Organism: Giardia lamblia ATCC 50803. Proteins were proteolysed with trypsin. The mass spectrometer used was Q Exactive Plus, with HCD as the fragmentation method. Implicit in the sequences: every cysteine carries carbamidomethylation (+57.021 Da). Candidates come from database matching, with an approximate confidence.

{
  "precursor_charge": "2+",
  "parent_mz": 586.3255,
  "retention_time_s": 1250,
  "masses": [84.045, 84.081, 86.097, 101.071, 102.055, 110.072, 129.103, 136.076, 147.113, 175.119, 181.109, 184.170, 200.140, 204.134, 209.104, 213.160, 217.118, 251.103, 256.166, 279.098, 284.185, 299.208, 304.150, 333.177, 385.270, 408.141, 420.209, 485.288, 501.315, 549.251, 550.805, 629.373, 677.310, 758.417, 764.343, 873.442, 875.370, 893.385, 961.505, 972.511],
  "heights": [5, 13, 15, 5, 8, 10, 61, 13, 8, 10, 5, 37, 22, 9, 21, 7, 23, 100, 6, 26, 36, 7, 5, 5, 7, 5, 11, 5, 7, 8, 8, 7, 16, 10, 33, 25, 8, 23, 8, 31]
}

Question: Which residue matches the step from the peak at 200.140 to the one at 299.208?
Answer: Taking the difference yields 99.068, in agreement with valine (V), residue mass 99.068.

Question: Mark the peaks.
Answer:
84.045: Imm-E-H2O
84.081: Imm-K-NH3
86.097: Imm-L/I
101.071: Imm-Q
102.055: Imm-E
175.119: y1
200.140: b2
256.166: int. AAI
299.208: b3
501.315: y5
550.805: y10^2+
629.373: y6
758.417: y7
873.442: y8
972.511: y9

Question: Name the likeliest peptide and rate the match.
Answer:
1. AKVDEQAAAIR, probability 0.99

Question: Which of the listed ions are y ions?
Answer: y1, y5, y6, y7, y8, y9 and y10.

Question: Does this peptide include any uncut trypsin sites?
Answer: No cut occurred after K2, so the count is 1.

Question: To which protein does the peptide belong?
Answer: Ankyrin repeat protein 1 (GL50803_00115478, A8BR64, Giardia intestinalis), residues 452 to 462.

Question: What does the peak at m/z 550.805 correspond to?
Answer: You are looking at y10^2+ at m/z 550.805, which corresponds to the last 10 residues (KVDEQAAAIR), charge 2+.